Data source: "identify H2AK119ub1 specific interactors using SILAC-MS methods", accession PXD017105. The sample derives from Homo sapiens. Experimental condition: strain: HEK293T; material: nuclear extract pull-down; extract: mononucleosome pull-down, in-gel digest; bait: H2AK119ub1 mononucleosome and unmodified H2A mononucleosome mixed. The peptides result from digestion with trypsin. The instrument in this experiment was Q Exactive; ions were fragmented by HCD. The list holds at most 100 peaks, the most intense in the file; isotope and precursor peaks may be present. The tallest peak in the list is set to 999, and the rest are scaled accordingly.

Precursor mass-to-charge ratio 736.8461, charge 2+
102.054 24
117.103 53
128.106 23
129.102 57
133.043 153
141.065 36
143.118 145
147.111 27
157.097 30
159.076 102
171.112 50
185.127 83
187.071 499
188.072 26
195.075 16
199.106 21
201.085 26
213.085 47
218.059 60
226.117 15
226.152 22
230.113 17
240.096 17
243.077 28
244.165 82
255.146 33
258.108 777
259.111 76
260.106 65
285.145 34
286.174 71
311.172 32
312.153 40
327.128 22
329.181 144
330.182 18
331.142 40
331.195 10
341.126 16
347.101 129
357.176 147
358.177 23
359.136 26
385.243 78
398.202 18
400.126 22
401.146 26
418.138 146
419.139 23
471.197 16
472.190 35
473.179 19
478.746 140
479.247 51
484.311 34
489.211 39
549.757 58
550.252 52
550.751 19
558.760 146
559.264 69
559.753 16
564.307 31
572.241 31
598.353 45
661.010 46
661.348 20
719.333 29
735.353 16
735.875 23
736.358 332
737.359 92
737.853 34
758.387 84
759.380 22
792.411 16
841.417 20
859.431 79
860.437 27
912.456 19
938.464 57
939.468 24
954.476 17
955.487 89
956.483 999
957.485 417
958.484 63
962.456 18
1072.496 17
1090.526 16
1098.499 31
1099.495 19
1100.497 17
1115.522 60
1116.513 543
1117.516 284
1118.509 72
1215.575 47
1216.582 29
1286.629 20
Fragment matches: {"185.127": "y(1)", "286.174": "y(2)", "385.243": "y(3)", "484.311": "y(4)", "598.353": "y(5)", "758.387": "y(6)", "859.431": "y(7)", "956.483": "y(8)", "478.746": "y(8) 2+", "1116.513": "y(9)", "558.760": "y(9) 2+", "1215.575": "y(10)", "1286.629": "y(11)", "187.071": "b(2)", "258.108": "b(3)", "357.176": "b(4)", "841.417": "y(7)-H2O", "1098.499": "y(9)-H2O", "549.757": "y(9)-H2O 2+", "240.096": "b(3)-H2O", "159.076": "a(2)", "230.113": "a(3)", "329.181": "a(4)", "143.118": "internal-AV-CO", "171.112": "internal-AV", "199.106": "internal-PT", "201.085": "internal-EA", "260.106": "internal-VC[Carbamidomethyl]", "331.142": "internal-AVC[Carbamidomethyl]", "341.126": "internal-C[Carbamidomethyl]PT-H2O", "359.136": "internal-C[Carbamidomethyl]PT", "473.179": "internal-PTC[Carbamidomethyl]N", "102.054": "imm(E)", "133.043": "imm(C(cam))", "188.072": "b(2) isotope", "259.111": "b(3) isotope", "330.182": "a(4) isotope", "358.177": "b(4) isotope", "479.247": "y(8) 2+ isotope", "559.264": "y(9) 2+ isotope", "860.437": "y(7) isotope", "957.485": "y(8) isotope", "958.484": "y(8) 2nd isotope", "1099.495": "y(9)-H2O isotope", "1100.497": "y(9)-H2O 2nd isotope", "1117.516": "y(9) isotope", "1216.582": "y(10) isotope"}
Candidates:
- GEAVC[Carbamidomethyl]PTC[Carbamidomethyl]NVVTR[Label:13C(6)15N(4)] (99%)
Modifications: carbamidomethylation on C5, carbamidomethylation on C8 and a heavy SILAC label on R13 | Formula: C52[13C]6H99N15[15N]4O21S2 | Precursor error: -0.7 ppm | Explained intensity: 72% | Protein's organism: Homo sapiens | Order not fixed by the main ion series: G1-E2